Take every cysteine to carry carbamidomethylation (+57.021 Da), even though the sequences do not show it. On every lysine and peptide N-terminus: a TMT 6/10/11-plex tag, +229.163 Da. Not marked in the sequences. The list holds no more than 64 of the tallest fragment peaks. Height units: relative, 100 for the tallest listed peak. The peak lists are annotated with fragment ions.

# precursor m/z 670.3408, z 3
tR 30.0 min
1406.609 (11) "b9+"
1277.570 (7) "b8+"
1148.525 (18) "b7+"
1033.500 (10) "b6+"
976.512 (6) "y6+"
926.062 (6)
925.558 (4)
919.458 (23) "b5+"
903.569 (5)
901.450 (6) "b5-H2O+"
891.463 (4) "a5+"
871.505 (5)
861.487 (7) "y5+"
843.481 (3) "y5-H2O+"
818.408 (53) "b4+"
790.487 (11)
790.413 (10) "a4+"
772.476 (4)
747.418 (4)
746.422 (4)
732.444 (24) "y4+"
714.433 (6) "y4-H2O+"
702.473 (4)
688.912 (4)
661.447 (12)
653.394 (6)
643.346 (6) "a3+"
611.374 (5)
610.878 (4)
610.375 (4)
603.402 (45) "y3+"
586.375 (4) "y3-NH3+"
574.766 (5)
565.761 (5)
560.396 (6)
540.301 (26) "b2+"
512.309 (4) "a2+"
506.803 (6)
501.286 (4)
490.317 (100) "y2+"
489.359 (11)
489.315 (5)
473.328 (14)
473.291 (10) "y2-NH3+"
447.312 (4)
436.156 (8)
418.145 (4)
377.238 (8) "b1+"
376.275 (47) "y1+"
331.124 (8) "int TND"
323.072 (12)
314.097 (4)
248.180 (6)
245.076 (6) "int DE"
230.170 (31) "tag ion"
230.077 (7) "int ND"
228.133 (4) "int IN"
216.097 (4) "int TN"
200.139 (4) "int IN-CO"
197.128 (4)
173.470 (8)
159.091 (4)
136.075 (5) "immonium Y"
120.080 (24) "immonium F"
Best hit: FYMFTNDEEINK (near certain, 99%)
Modified residues: only the fixed ones
Formula: C86[13C]8H139N17[15N]2O27S
Monoisotopic mass: 2008.0018 Da
Precursor error: -0.6 ppm
Intensity explained: 73%
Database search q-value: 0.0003
Protein: Peptidyl-prolyl cis-trans isomerase-like 1 (CTHT_0059490, G0SES0)
Position in protein: 440-451
Measured neutral mass: 2008.001 Da
Residues the ladder does not order: M3-F4

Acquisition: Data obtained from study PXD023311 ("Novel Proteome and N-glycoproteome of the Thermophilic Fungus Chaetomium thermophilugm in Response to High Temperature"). The sample analysed here came from Thermochaetoides thermophila. Recorded for this sample: strain: CGMCC 3.17990; material: mycelium; medium: CCM medium; time: 3 days growth; temperature: 30, 50 and 55 °C mixed in one TMT set; fraction: 17. Cleaved with trypsin. For these measurements the instrument was Q Exactive Plus and fragmentation was done by HCD.